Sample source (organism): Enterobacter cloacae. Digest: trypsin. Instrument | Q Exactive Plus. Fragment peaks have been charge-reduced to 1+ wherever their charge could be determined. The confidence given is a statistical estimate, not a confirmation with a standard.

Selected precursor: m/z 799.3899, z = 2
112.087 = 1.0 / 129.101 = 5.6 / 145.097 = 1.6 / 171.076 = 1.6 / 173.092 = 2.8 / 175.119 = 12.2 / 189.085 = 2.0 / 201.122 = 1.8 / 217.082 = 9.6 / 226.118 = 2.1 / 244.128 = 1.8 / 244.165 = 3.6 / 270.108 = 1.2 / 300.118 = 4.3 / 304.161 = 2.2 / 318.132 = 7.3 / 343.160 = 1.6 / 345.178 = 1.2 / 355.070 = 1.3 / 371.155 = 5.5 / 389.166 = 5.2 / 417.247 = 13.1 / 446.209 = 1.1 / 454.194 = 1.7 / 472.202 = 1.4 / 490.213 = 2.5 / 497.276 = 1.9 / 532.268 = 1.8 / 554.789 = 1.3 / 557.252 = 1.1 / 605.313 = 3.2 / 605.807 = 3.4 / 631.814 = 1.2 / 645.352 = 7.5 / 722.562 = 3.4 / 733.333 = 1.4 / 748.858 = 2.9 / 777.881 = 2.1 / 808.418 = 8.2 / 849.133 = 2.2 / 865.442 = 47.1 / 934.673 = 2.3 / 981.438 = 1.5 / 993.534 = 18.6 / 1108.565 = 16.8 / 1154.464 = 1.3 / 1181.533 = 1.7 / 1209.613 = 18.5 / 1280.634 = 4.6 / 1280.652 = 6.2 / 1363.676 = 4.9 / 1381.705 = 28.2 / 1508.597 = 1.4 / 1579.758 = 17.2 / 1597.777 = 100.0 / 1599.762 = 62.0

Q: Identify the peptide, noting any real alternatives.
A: TDTATDKGYLDIER
Match confidence: firm, 99%
Other possibilities: none

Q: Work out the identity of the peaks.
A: 175.119 = y1 | 304.161 = y2 | 417.247 = y3 | 532.268 = y4 | 645.352 = y5 | 808.418 = y6 | 865.442 = y7 | 993.534 = y8 | 497.276 = y8²⁺ | 1108.565 = y9 | 554.789 = y9²⁺ | 1209.613 = y10 | 605.313 = y10²⁺ | 1280.652 = y11 | 1381.705 = y12 | 748.858 = y13²⁺ | 217.082 = b2 | 318.132 = b3 | 389.166 = b4 | 490.213 = b5 | 733.333 = b7 | 1181.533 = b11 | 631.814 = y11-H2O²⁺ | 1363.676 = y12-H2O | 300.118 = b3-H2O | 371.155 = b4-H2O | 472.202 = b5-H2O | 189.085 = a2 | 1597.777 = p | 145.097 = int(TA-CO) | 173.092 = int(TA) | 244.128 = int(DK) | 345.178 = int(TDK) | 112.087 = imm R-NH3

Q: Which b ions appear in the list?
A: b2, b3, b4, b5, b7 and b11.

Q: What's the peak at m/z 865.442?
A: The peak at m/z 865.442 is assigned to y7, which represents the last 7 residues (GYLDIER), charge 1+.

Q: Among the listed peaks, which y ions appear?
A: y1, y2, y3, y4, y5, y6, y7, y8, y9, y10, y11, y12 and y13.

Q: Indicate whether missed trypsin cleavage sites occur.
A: n = 1; after K7.